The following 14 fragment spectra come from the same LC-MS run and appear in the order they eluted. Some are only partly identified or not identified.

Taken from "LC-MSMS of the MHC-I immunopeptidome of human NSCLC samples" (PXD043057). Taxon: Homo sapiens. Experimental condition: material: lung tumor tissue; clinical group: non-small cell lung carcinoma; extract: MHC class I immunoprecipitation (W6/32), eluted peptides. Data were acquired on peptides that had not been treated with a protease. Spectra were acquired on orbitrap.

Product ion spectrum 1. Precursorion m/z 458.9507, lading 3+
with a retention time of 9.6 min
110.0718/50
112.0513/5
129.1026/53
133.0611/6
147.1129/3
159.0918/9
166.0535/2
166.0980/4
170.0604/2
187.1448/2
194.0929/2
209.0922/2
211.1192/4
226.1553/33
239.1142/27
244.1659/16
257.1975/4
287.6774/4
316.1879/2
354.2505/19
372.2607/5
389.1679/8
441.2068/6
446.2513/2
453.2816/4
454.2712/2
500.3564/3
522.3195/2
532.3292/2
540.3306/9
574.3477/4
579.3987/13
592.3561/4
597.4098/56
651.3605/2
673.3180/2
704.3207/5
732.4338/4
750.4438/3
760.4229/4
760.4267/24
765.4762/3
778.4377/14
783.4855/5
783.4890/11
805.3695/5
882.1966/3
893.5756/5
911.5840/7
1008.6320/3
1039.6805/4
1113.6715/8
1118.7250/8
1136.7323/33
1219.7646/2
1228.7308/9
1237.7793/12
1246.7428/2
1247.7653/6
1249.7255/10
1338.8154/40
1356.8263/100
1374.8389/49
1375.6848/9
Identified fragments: 147.1129: y1 | 244.1659: y2 | 372.2607: y3 | 500.3564: y4 | 597.4098: y5 | 783.4890: y6 | 911.5840: y7 | 1039.6805: y8 | 1136.7323: y9 | 1237.7793: y10 | 239.1142: b2 | 592.3561: b5 | 778.4377: b6 | 1228.7308: b10 | 129.1026: y1-H2O | 226.1553: y2-H2O | 354.2505: y3-H2O | 1219.7646: y10-H2O | 446.2513: b4-H2O | 574.3477: b5-H2O | 287.6774: b5-H2O++ | 760.4267: b6-H2O | 1113.6715: b9-H2O | 211.1192: a2 | 750.4438: a6 | 1374.8389: prec | 257.1975: int(KK) | 540.3306: int(PKKW) | 765.4762: int(PKKWPK) | 110.0718: H immonium | 159.0918: W immonium
Possible peptides:
#1 HTPKKWPKKPK (99%)
Explained intensity: 64%
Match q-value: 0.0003
From protein: Ribosomal L1 domain-containing protein 1 (RSL1D1, O76021)
Position in protein: 475-485

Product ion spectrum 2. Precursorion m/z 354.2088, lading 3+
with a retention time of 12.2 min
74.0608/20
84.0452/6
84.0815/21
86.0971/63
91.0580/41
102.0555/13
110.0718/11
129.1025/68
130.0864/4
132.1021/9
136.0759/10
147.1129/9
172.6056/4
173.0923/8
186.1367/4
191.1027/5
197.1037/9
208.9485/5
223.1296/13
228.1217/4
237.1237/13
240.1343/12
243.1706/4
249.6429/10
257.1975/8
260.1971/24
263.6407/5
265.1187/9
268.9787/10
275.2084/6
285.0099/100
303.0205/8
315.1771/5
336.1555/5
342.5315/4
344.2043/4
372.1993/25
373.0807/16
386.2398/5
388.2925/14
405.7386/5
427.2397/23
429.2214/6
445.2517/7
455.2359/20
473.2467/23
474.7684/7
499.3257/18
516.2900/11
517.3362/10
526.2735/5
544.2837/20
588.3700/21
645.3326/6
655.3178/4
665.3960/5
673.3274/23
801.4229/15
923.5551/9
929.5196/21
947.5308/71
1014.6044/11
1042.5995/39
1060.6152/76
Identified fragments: 132.1021: y1 | 260.1971: y2 | 388.2925: y3 | 517.3362: y4 | 588.3700: y5 | 315.1771: b3 | 372.1993: b4 | 473.2467: b5 | 544.2837: b6 | 673.3274: b7 | 801.4229: b8 | 929.5196: b9 | 243.1706: y2-NH3 | 499.3257: y4-H2O | 197.1037: b2-NH3 | 455.2359: b5-H2O | 228.1217: b5-H2O++ | 526.2735: b6-H2O | 263.6407: b6-H2O++ | 655.3178: b7-H2O | 186.1367: a2 | 344.2043: a4 | 445.2517: a5 | 516.2900: a6 | 645.3326: a7 | 1060.6152: prec | 386.2398: int(EKK) | 74.0608: T immonium | 84.0452: E-H2O immonium | 84.0815: K-NH3 immonium | 86.0971: L/I immonium | 102.0555: E immonium
Possible peptides:
#1 GRTGTAEKKL (99%)
Explained intensity: 48%
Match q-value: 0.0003

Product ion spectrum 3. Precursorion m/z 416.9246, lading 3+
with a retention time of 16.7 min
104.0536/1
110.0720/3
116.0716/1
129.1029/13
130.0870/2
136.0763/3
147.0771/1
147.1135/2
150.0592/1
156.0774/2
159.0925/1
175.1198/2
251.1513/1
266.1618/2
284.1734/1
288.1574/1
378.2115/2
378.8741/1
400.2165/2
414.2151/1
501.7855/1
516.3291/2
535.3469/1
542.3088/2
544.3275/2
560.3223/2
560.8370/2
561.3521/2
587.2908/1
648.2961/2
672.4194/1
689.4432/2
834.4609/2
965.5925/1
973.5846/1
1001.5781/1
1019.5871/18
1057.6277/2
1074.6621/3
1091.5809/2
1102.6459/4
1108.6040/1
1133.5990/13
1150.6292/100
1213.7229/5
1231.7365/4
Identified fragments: 147.1135: y1 | 284.1734: y2 | 560.3223: y4 | 560.8370: y8++ | 561.3521: b4 | 689.4432: b5 | 965.5925: b7 | 1102.6459: b8 | 129.1029: y1-H2O | 130.0870: y1-NH3 | 266.1618: y2-H2O | 542.3088: y4-H2O | 834.4609: y6-NH3 | 544.3275: b4-NH3 | 672.4194: b5-NH3 | 1074.6621: a8 | 110.0720: H immonium | 136.0763: Y immonium
Possible peptides:
#1 KRIYKYIHK (90%)
Explained intensity: 22%
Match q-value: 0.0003
From protein: Methylsterol monooxygenase 1 (MSMO1, Q15800)
Position in protein: 163-171

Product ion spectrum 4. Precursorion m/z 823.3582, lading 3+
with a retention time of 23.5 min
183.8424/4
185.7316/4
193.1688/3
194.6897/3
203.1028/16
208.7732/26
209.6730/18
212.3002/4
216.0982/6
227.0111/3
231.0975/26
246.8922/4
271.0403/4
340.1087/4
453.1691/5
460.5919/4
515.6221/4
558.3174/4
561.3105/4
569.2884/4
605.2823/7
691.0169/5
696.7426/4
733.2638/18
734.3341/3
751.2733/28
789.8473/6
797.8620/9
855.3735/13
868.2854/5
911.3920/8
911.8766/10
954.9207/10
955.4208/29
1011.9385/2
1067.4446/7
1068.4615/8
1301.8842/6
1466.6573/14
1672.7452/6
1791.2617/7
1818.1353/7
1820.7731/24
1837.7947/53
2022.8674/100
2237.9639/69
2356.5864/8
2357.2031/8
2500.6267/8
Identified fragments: 605.2823: y10++ | 1466.6573: y13 | 797.8620: y14++ | 855.3735: y15++ | 1837.7947: y16 | 954.9207: y17++ | 2022.8674: y18 | 1011.9385: y18++ | 2237.9639: y20 | 231.0975: b2 | 1820.7731: y16-NH3 | 1067.4446: y19-NH3++ | 203.1028: a2 | 216.0982: int(SQ)
Possible peptides:
#1 TESQNAQDQGAEMDKSSQETQR (90%)
Explained intensity: 56%
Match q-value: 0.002
From protein: Perilipin-2 (PLIN2, Q99541)
Position in protein: 410-431

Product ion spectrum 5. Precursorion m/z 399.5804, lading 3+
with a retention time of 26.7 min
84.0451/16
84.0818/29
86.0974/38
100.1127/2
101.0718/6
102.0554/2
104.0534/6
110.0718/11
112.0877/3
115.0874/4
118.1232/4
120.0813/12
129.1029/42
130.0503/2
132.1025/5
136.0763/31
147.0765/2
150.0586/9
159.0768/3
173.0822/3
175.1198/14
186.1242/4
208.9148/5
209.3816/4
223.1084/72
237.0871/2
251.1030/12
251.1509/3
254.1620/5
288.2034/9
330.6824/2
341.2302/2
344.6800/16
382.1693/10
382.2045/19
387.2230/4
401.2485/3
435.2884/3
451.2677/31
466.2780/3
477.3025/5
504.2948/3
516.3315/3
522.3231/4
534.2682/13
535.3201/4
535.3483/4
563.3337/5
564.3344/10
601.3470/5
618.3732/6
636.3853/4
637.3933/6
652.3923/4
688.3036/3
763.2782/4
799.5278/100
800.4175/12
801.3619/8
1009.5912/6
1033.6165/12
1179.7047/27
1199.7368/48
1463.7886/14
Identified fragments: 175.1198: y1 | 288.2034: y2 | 451.2677: y3 | 636.3853: y5 | 618.3732: b5 | 601.3470: b5-NH3 | 84.0818: K-NH3 immonium | 86.0974: L/I immonium | 112.0877: R-NH3 immonium | 136.0763: Y immonium
Possible peptides:
#1 KRIYGKYLR (99%)
Explained intensity: 22%
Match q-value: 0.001
From protein: A-kinase anchor protein 9 (AKAP9, Q99996)
Position in protein: 3699-3707
Looks chimeric with: ARIYQPKRY, charge 3, m/z 398.90; its peaks: 341.2302: b3 | 466.2780: y3 | 504.2948: b4 | 563.3337: y4

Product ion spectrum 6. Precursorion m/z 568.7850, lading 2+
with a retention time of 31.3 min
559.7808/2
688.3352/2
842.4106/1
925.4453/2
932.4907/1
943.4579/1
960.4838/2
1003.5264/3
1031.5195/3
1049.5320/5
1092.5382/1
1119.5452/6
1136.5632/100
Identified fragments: 960.4838: b9 | 1031.5195: b10 | 688.3352: b6-NH3 | 842.4106: b8-NH3 | 943.4579: b9-NH3 | 932.4907: a9 | 1003.5264: a10 | 559.7808: prec-H2O++ | 1136.5632: prec
Possible peptides:
#1 RRMFGGPGTAS (60%)

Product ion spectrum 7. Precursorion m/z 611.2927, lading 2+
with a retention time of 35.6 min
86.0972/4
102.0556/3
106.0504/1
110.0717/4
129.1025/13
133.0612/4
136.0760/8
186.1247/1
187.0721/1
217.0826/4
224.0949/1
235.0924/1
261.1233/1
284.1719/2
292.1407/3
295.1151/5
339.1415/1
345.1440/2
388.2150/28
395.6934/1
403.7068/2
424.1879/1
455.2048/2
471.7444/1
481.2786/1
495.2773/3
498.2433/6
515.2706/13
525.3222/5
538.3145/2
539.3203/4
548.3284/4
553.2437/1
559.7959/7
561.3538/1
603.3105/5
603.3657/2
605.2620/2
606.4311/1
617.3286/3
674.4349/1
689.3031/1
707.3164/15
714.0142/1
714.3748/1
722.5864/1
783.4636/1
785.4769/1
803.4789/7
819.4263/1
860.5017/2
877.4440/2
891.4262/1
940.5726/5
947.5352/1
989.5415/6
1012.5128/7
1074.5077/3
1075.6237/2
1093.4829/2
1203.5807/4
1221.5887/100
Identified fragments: 345.1440: y2 | 605.2620: y4 | 395.6934: y6++ | 891.4262: y7 | 1093.4829: y9 | 617.3286: b6 | 714.3748: b7 | 877.4440: b8 | 1221.5887: prec | 136.0760: Y immonium
Possible peptides:
#1 KSDTGKPYYY (90%)
Explained intensity: 38%
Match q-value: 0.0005
From protein: Pre-mRNA-processing factor 40 homolog B (PRPF40B, Q6NWY9)
Position in protein: 143-152

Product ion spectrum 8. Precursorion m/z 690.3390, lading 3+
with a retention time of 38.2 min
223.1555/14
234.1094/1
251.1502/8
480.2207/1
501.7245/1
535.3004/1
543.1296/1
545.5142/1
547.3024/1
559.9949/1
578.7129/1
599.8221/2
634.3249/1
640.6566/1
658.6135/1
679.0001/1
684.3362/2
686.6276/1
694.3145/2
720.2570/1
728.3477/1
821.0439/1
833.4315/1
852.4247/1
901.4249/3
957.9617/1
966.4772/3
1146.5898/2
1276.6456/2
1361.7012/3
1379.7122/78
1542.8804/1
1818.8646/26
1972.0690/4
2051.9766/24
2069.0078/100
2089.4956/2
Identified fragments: 234.1094: y2 | 1146.5898: y11 | 852.4247: y16++ | 1818.8646: y17 | 966.4772: y18++ | 251.1502: b2 | 480.2207: b4 | 694.3145: b6 | 901.4249: y17-NH3++ | 957.9617: y18-NH3++ | 223.1555: a2 | 684.3362: prec-H2O+++ | 2069.0078: prec
Possible peptides:
#1 HLDNVDQTGPKAWKGSTTN (90%)
Explained intensity: 55%
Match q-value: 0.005
From protein: Ribosomal RNA-processing protein 8 (RRP8, O43159)
Position in protein: 147-165

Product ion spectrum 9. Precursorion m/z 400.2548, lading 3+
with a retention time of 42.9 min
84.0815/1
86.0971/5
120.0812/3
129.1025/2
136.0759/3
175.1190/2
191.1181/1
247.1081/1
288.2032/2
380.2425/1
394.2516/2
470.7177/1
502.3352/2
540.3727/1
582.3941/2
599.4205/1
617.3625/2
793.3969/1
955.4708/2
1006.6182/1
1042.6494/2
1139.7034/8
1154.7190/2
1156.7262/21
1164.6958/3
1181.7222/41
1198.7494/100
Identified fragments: 175.1190: y1 | 288.2032: y2 | 617.3625: y5 | 1042.6494: y8 | 582.3941: b4 | 1006.6182: b8-H2O | 394.2516: prec-H2O+++ | 1198.7494: prec | 86.0971: L/I immonium
Possible peptides:
#1 RRRLSELLR (65%)
#2 RRLRDLLTR (15%)
#3 RRRLLESLR (5%)
Different peptides fit this precursor.

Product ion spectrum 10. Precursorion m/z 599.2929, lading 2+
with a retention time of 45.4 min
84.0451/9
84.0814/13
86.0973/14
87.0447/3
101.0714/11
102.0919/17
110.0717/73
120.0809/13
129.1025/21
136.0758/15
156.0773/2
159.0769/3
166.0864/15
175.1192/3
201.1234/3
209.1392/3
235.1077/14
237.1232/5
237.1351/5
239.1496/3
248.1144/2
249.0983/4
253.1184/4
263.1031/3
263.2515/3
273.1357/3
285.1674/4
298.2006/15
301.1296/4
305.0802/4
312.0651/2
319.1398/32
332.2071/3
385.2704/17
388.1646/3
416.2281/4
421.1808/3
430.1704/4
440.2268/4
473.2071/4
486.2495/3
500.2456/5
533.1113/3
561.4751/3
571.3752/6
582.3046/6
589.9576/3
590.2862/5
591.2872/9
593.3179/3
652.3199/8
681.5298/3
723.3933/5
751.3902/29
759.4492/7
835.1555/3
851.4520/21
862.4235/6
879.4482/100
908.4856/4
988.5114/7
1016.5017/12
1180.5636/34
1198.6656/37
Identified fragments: 319.1398: y2 | 285.1674: b2 | 652.3199: b5 | 751.3902: b6 | 879.4482: b7 | 440.2268: b7++ | 1016.5017: b8 | 301.1296: y2-H2O | 430.1704: y3-NH3 | 862.4235: b7-NH3 | 500.2456: b8-NH3++ | 101.0714: a1 | 723.3933: a6 | 851.4520: a7 | 988.5114: a8 | 590.2862: prec-H2O++ | 84.0451: Q-NH3 immonium | 110.0717: H immonium | 120.0809: F immonium | 136.0758: Y immonium
Possible peptides:
#1 QRFGYVQHY (98%)
Explained intensity: 53%
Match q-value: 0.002
From protein: Mitochondrial ribosome-associated GTPase 1 (MTG1, Q9BT17)
Position in protein: 248-256

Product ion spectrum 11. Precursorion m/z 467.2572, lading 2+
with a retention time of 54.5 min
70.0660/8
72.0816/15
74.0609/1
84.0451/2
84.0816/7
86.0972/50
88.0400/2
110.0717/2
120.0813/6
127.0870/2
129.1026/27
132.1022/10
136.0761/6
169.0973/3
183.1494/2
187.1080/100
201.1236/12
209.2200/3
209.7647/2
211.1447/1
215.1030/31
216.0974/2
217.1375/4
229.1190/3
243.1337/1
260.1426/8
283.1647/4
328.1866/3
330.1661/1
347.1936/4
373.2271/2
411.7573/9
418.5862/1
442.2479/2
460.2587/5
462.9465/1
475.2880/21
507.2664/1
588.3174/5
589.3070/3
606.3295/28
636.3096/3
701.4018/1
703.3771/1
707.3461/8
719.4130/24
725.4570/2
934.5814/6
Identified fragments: 132.1022: y1 | 347.1936: y3 | 475.2880: y4 | 606.3295: y5 | 719.4130: y6 | 215.1030: b2 | 328.1866: b3 | 243.1337: y2-NH3 | 330.1661: y3-NH3 | 588.3174: y5-H2O | 589.3070: y5-NH3 | 701.4018: y6-H2O | 88.0400: a1 | 187.1080: a2 | 216.0974: int(SQ) | 260.1426: int(MK) | 373.2271: int(IMK) | 460.2587: int(IMKS) | 72.0816: V immonium | 84.0451: Q-NH3 immonium | 84.0816: K-NH3 immonium | 86.0972: L/I immonium
Possible peptides:
#1 DVIMKSQL (99%)
Explained intensity: 73%
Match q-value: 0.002
From protein: Protein phosphatase 1 regulatory inhibitor subunit 16B (PPP1R16B, Q96T49)
Position in protein: 319-326

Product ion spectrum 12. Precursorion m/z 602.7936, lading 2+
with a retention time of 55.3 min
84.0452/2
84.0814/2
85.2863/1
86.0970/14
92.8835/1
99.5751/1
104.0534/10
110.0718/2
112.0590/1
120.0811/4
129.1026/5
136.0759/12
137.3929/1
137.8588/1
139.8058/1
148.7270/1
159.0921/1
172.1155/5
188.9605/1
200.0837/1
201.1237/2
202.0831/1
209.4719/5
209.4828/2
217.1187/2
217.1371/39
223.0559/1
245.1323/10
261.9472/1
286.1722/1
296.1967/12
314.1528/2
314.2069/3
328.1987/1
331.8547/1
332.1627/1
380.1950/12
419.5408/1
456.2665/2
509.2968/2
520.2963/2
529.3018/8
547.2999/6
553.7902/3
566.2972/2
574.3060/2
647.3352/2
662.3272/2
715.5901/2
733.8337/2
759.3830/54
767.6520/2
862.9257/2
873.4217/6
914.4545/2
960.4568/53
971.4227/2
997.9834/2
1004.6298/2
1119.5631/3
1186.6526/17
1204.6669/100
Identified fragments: 547.2999: y4 | 662.3272: y5 | 759.3830: y6 | 380.1950: y6++ | 873.4217: y7 | 960.4568: y8 | 245.1323: b2 | 332.1627: b3 | 314.1528: b3-H2O | 217.1371: a2 | 201.1237: int(LS) | 202.0831: int(SN) | 84.0452: Q-NH3 immonium | 86.0970: L/I immonium | 104.0534: M immonium
Possible peptides:
#1 MLSNPDLMRQ (99%)
Explained intensity: 48%
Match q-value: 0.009

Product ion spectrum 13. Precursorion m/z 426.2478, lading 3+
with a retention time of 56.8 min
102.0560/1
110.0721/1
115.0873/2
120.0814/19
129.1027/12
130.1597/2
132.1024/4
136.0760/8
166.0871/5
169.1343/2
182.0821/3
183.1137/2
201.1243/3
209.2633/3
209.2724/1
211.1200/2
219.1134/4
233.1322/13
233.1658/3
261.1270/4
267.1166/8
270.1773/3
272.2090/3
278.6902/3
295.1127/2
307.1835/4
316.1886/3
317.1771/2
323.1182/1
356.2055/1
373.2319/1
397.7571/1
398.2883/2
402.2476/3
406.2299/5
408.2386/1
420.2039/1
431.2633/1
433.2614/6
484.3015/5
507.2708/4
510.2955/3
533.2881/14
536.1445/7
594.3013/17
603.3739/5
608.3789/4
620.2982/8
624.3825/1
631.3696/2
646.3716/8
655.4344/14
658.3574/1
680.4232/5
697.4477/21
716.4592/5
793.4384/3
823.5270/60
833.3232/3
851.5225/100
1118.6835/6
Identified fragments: 132.1024: y1 | 402.2476: y3 | 533.2881: y4 | 646.3716: y5 | 793.4384: y6 | 356.2055: b3 | 484.3015: b4 | 631.3696: b5 | 316.1886: b5++ | 307.1835: b5-H2O++ | 603.3739: a5 | 120.0814: F immonium
Possible peptides:
#1 RQAKFIMNRL (90%)
Explained intensity: 16%
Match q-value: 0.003
From protein: Probable ribosome biogenesis protein RLP24 (RSL24D1, Q9UHA3)
Position in protein: 103-112

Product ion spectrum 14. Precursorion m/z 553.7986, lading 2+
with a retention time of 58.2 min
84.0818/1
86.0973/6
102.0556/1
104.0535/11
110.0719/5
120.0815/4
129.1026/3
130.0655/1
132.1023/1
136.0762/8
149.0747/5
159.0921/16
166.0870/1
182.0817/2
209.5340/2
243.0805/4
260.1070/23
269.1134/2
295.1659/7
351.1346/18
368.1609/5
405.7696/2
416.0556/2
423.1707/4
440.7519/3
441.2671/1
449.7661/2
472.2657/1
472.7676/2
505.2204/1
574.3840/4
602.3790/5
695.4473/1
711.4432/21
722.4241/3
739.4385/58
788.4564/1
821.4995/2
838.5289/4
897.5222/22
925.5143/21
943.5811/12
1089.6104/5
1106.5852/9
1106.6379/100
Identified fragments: 182.0817: y1 | 368.1609: y2 | 505.2204: y3 | 602.3790: b5 | 739.4385: b6 | 925.5143: b7 | 574.3840: a5 | 711.4432: a6 | 897.5222: a7 | 1106.5852: prec | 84.0818: K-NH3 immonium | 110.0719: H immonium | 120.0815: F immonium | 136.0762: Y immonium | 159.0921: W immonium
Possible peptides:
#1 KRAFVHWY (90%)
Explained intensity: 44%
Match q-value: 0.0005